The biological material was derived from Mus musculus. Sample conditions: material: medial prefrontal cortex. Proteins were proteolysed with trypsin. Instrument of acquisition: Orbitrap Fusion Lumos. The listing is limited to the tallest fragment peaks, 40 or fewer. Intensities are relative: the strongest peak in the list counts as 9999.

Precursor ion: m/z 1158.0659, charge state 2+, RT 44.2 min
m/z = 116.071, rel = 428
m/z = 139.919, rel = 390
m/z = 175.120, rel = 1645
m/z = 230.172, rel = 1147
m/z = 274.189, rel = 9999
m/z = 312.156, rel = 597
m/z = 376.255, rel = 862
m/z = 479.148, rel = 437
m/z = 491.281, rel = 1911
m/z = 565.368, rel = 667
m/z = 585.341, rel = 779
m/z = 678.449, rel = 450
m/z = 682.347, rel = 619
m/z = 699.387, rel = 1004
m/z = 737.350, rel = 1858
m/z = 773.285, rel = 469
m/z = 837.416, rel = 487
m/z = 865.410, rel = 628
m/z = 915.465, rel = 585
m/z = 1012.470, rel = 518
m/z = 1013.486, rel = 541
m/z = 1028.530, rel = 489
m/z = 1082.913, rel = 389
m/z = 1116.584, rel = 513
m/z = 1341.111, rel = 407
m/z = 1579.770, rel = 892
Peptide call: [TMTpro]-ADMDQFTSSISENPVDVR
Chance of being right: 99%
Alternative assignments: nothing close
Precursor error: +4.3 ppm
Matched intensity: 77%
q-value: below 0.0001
Measured neutral mass: 2314.117 Da
Ions assigned: 175.12 [y_1]; 274.19 [y_2]; 312.16 [internal PVD]; 376.26 [b_1]; 491.28 [b_2]; 585.34 [y_5]; 682.35 [y_6-NH3]; 699.39 [y_6]; 737.35 [b_4]; 837.42 [a_5]; 865.41 [b_5]; 915.47 [y_8]; 1012.47 [b_6]; 1028.53 [y_9]